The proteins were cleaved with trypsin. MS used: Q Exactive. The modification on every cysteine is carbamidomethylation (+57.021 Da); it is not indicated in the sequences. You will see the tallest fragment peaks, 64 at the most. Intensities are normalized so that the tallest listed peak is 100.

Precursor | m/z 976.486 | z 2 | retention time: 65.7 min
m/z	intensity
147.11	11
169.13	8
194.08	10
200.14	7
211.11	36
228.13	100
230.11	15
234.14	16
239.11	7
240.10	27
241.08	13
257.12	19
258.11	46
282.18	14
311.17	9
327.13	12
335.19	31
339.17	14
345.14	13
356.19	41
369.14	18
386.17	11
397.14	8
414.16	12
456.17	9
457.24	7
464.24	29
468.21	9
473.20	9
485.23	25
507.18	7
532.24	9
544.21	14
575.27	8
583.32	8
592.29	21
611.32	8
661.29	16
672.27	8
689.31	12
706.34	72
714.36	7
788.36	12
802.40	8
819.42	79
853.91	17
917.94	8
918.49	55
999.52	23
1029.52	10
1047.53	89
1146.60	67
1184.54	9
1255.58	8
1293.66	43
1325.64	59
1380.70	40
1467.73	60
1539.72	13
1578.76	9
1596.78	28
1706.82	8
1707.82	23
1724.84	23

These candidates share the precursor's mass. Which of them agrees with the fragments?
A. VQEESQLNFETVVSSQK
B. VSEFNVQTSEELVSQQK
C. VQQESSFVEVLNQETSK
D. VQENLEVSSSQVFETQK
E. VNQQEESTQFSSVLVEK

C (VQQESSFVEVLNQETSK). Matched b and y ion counts: 3 for A, 2 for B, 18 for C, 3 for D and 1 for E.

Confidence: confident, 99%
Matched peaks:
228.13,b2
1047.53,y9
819.42,y7
706.34,y6
1146.60,y10
1467.73,y13
918.49,y8
258.11,QE internal
1293.66,y11
356.19,b3
1380.70,y12
211.11,b2-NH3
335.19,y3
464.24,y4
1596.78,y14
240.10,QE-H2O internal
485.23,b4
1707.82,y15-NH3
1724.84,y15
592.29,y5
257.12,QQ internal
853.91,y15-H2O^2+
234.14,y2
230.11,QE-CO internal
339.17,b3-NH3
345.14,QES internal
689.31,y6-NH3
788.36,b7-H2O
327.13,QES-H2O internal
386.17,QQE internal
147.11,y1
1029.52,y9-H2O
473.20,QQES internal
468.21,b4-NH3
1578.76,y14-H2O
802.40,y7-NH3
1706.82,y15-H2O
575.27,y5-NH3
917.94,y16-H2O^2+
457.24,a4
200.14,a2